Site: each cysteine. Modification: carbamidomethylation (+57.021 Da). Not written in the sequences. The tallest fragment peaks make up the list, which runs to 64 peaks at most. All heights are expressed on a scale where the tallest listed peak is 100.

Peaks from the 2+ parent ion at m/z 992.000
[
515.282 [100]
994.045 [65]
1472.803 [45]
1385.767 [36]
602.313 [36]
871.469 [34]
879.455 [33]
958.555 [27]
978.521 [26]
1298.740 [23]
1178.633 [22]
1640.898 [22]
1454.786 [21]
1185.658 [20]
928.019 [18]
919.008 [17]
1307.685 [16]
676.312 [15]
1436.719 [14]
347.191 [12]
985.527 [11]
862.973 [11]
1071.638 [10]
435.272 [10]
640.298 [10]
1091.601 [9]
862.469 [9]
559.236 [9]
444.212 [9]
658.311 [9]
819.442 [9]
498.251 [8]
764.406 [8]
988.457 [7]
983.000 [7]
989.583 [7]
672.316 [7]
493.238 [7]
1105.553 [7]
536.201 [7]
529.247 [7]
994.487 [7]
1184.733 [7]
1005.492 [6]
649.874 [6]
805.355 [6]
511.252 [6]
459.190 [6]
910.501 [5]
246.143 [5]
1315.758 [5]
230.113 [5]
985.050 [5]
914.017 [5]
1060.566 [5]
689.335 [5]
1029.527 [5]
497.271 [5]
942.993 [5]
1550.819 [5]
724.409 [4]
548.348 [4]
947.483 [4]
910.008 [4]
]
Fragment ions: y3 435.272, y4 548.348, y7 879.455, y8 978.521, y9 1091.601, y10 1178.633, y11 1307.685, y12 1436.719, b7 676.312, b8 805.355, b10 1005.492, y17-H2O 2+ 947.483, b7-H2O 658.311, precursor-H2O 2+ 983.000
Candidates, best first: {"ASSSTLEESLVDESLFLR": "90%"}
Modified residues: none
Bonds covered: 8 of 17
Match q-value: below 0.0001
Measured neutral mass: 1981.985 Da
Stretches of unproven order: A1-L6, D12-S14, F16-R18

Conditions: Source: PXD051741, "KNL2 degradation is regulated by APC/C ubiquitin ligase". The specimen is from Arabidopsis thaliana. Conditions of this sample: extract: IgG bead affinity purification, in-gel tryptic digest. Digested with trypsin. Acquired on maXis.